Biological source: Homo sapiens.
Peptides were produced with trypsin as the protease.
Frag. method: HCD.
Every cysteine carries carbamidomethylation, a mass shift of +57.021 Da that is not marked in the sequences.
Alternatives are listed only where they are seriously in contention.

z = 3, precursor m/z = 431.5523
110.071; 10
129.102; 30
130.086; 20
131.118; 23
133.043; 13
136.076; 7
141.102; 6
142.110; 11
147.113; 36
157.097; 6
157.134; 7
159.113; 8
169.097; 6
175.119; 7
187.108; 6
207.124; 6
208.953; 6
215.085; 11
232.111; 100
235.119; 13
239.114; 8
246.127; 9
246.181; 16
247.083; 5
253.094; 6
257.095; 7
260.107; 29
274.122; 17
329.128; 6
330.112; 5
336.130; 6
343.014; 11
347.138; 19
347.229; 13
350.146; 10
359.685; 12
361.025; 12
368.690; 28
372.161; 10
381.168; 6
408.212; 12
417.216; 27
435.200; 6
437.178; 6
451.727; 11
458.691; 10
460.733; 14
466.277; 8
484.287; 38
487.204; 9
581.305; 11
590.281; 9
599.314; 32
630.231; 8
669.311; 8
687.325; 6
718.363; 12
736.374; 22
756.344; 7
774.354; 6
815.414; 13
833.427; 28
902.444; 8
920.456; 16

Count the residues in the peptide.
The peptide is 11 residues long.

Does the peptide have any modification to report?
Yes (deamidation on N7).

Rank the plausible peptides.
1. ICVSPHN(deam)HTVK [confident, 99%]

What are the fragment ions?
int(CV-28): 232.111
y4: 484.287
y1: 147.113
y5: 599.314
y1-18: 129.102
int(CV): 260.107
y7: 833.427
y6(2+): 368.690
y7(2+): 417.216
y6: 736.374
y1-17: 130.086
int(CVS): 347.138
b2: 274.122
y8: 920.456
y2: 246.181
y8(2+): 460.733
imm(C(cam)): 133.043
y7-18: 815.414
int(PH): 235.119
y3: 347.229
y6-18(2+): 359.685
y6-18: 718.363
y7-18(2+): 408.212
y5-18: 581.305
y8-18(2+): 451.727
int(PHN(deam)): 350.146
imm(H): 110.071
y10(2+): 590.281
int(PHN(deam)H): 487.204
a2: 246.127
y4-18: 466.277
y8-18: 902.444
int(HT): 239.114
int(VS-28): 159.113
int(HN(deam)): 253.094
int(PHN(deam)HTV): 687.325
int(SPHN(deam)): 437.178
int(VS): 187.108
int(VS-18): 169.097
int(PH-28): 207.124
int(CVS-18): 329.128

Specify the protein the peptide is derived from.
C-C motif chemokine 28 (CCL28, Q9NRJ3), residues 72 to 82.

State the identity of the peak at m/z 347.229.
mz=347.229; ion=y3; description=the last 3 residues (TVK), charge 1+